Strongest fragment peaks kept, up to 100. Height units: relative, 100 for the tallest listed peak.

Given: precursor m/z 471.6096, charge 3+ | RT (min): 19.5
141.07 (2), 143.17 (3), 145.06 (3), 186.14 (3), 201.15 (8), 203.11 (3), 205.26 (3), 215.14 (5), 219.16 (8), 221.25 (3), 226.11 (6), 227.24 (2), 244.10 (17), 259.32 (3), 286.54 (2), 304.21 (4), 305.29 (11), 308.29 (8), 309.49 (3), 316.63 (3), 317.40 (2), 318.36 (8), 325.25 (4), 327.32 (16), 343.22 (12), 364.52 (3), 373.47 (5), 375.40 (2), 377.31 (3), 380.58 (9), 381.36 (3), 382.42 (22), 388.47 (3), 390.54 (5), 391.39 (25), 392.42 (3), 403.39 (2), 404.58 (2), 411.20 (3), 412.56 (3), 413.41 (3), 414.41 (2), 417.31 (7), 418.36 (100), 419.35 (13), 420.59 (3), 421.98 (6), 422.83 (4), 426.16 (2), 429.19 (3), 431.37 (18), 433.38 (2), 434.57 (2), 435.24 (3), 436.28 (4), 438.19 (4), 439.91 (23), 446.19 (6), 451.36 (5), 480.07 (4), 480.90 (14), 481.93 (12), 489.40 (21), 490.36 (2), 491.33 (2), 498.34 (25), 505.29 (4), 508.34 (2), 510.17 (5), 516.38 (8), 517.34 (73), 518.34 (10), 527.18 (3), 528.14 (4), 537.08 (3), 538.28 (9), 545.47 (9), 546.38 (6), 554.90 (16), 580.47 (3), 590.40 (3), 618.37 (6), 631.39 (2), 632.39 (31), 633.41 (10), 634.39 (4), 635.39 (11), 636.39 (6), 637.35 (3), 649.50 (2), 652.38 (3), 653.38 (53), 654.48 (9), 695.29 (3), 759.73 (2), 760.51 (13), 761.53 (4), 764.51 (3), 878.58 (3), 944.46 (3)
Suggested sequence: (itraq8)-VLDQDSK(itraq8)
P(correct): 99%
Not ruled out: none found
Mods: an iTRAQ 8-plex tag on the N-terminus and an iTRAQ 8-plex tag on K7
Chemical formula: C47[13C]14H105N15[15N]2O20
Calculated mass: 1411.8132 Da
Mass error: -4.4 ppm
Matched intensity: 41%
Protein: Zinc finger protein 748, pseudogene 1 (Zfp748-ps1, A0ABK0LFR7)
Neutral mass: 1411.807 Da
Stretches of unproven order: none
Peak assignments:
m/z 451.36: y1
m/z 538.28: y2
m/z 653.38: y3
m/z 327.32: y3²⁺
m/z 391.39: y4²⁺
m/z 505.29: y6²⁺
m/z 517.34: b2
m/z 632.39: b3
m/z 760.51: b4
m/z 380.58: b4²⁺
m/z 635.39: y3-H2O
m/z 382.42: y4-H2O²⁺
m/z 439.91: y5-H2O²⁺
m/z 489.40: a2
m/z 518.34: b2+i
m/z 633.41: b3+i
m/z 654.48: y3+i
m/z 761.53: b4+i

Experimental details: The sample is from Rattus rattus. Sample details: material: INS-1E insulinoma cells; strain: INS-1E. Digestion enzyme: trypsin. Acquisition: CID on LTQ Orbitrap Velos. Fragment tolerance: 0.5 m/z.